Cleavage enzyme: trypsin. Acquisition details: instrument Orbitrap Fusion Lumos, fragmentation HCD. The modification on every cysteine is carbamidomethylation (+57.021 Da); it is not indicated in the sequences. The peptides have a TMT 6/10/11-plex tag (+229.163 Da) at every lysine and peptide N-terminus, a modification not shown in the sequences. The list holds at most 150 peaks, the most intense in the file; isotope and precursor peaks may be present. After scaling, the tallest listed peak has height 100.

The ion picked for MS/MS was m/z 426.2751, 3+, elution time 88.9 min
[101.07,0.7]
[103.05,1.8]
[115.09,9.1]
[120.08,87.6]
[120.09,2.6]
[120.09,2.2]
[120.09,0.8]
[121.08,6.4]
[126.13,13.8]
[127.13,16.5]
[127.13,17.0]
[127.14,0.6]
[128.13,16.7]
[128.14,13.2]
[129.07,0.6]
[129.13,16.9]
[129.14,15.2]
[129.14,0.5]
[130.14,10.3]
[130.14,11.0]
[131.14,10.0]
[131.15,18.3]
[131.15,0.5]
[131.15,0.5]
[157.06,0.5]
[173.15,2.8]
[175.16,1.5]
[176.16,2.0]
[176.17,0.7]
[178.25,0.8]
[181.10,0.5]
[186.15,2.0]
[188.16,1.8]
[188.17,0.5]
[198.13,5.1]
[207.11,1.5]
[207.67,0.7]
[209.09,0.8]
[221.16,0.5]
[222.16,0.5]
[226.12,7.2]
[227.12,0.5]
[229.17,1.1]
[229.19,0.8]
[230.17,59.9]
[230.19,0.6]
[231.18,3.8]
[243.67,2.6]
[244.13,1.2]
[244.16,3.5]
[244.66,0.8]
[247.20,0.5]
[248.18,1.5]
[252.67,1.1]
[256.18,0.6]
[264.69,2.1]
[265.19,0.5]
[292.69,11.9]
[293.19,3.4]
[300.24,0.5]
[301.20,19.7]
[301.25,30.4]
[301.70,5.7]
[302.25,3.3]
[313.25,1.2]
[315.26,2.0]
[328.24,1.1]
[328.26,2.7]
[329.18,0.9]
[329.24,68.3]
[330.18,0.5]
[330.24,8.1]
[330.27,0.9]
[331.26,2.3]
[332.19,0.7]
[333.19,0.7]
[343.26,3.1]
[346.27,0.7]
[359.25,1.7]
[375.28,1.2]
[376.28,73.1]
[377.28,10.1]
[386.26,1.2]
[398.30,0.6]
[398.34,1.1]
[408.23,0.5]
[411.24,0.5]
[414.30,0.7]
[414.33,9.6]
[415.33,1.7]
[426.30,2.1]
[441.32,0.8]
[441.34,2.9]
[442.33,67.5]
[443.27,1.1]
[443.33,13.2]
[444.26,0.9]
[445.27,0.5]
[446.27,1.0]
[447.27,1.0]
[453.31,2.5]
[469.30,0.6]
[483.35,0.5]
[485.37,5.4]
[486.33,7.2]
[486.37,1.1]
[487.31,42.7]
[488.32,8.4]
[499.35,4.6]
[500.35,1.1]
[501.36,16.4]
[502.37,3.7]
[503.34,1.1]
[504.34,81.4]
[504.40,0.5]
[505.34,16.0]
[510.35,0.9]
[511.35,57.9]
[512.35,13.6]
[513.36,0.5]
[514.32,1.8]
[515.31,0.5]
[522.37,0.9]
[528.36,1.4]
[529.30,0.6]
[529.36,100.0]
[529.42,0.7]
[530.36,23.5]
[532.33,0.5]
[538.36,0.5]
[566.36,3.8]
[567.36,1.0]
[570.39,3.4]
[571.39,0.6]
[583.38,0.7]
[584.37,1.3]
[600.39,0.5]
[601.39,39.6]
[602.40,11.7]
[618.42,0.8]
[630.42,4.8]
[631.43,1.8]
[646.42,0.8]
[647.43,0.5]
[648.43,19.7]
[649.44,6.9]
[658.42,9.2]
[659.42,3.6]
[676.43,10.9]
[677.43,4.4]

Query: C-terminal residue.
Lysine, i.e. K.

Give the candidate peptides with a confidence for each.
VISFPQK
How sure: 95%

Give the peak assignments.
101.07 [imm(Q)]; 120.08 [imm(F)]; 126.13 [reporter]; 127.13 [reporter]; 127.13 [reporter]; 127.14 [reporter]; 128.13 [reporter]; 128.14 [reporter]; 129.13 [reporter]; 129.14 [reporter]; 129.14 [reporter]; 130.14 [reporter]; 130.14 [reporter]; 131.14 [reporter]; 131.15 [reporter]; 131.15 [reporter]; 131.15 [reporter]; 198.13 [int PQ-CO]; 226.12 [int PQ]; 227.12 [int PQ M+1]; 230.17 [tag ion]; 231.18 [tag ion M+1]; 244.16 [y2-NH3^2+]; 244.66 [y2-NH3^2+ M+1]; 252.67 [y2^2+]; 292.69 [y3-NH3^2+]; 293.19 [y3-NH3^2+ M+1]; 301.20 [y3^2+]; 301.25 [a1]; 301.70 [y3^2+ M+1]; 302.25 [a1 M+1]; 329.24 [b1]; 330.24 [b1 M+1]; 359.25 [y1-NH3]; 376.28 [y1]; 377.28 [y1 M+1]; 414.33 [a2]; 415.33 [a2 M+1]; 442.33 [b2]; 443.33 [b2 M+1]; 486.33 [y2-H2O]; 487.31 [y2-NH3]; 488.32 [y2-NH3 M+1]; 501.36 [a3]; 502.37 [a3 M+1]; 504.34 [y2]; 505.34 [y2 M+1]; 511.35 [b3-H2O]; 512.35 [b3-H2O M+1]; 529.36 [b3]; 530.36 [b3 M+1]; 583.38 [y3-H2O]; 584.37 [y3-NH3]; 601.39 [y3]; 602.40 [y3 M+1]; 648.43 [a4]; 649.44 [a4 M+1]; 658.42 [b4-H2O]; 659.42 [b4-H2O M+1]; 676.43 [b4]; 677.43 [b4 M+1]

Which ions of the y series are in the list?
y1, y2 and y3.

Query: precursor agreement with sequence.
Referenced to the computed m/z of 426.2725, the error is +6.1 ppm.